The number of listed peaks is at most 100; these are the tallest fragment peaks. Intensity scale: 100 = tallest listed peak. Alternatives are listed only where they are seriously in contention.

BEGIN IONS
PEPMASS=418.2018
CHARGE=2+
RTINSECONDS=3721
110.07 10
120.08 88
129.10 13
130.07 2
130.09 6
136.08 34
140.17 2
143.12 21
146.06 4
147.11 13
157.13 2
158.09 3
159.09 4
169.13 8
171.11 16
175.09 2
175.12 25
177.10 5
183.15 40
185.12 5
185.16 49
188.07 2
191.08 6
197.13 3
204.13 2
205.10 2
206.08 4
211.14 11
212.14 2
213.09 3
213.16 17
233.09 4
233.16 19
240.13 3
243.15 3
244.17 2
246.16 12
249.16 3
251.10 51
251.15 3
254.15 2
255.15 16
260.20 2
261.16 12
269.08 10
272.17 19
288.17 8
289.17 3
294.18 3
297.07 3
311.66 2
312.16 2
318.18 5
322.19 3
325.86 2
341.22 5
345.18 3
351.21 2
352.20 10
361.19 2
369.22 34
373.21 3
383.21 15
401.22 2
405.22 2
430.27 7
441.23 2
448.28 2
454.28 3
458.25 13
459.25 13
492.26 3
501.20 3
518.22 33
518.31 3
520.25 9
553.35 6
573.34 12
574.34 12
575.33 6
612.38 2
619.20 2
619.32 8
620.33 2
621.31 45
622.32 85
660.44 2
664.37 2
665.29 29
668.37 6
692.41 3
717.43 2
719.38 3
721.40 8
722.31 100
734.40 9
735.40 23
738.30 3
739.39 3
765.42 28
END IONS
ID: IGFC[Methylthio]PPR, 99%
Modifications: methylthio (MMTS) blocking on C4
Precursor mass error: +1.2 ppm
Cleavages seen: 6 of 6
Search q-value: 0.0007
Protein: Arsenite methyltransferase (As3mt, Q8VHT6)
Species: Rattus norvegicus
Measured neutral mass: 834.389 Da
Residues the ladder does not order: none
Peak identities:
* 175.12 = y1
* 272.17 = y2
* 369.22 = y3
* 518.22 = y4
* 665.29 = y5
* 722.31 = y6
* 171.11 = b2
* 318.18 = b3
* 158.09 = y1-NH3
* 255.15 = y2-NH3
* 351.21 = y3-H2O
* 352.20 = y3-NH3
* 251.10 = y4-NH3++
* 143.12 = a2
* 120.08 = imm. F

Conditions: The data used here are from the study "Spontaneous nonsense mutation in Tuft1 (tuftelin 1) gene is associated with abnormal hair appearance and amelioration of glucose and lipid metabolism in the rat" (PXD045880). Biological source: Rattus norvegicus. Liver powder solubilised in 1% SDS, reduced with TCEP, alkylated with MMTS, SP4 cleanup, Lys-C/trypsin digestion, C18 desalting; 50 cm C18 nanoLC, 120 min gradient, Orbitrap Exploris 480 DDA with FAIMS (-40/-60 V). Conditions of this sample: strain: BXH6 recombinant inbred; material: liver; genotype: Tuft1 nonsense mutant. The digesting enzyme was trypsin. Instrument = Orbitrap Exploris 480; fragmentation = HCD.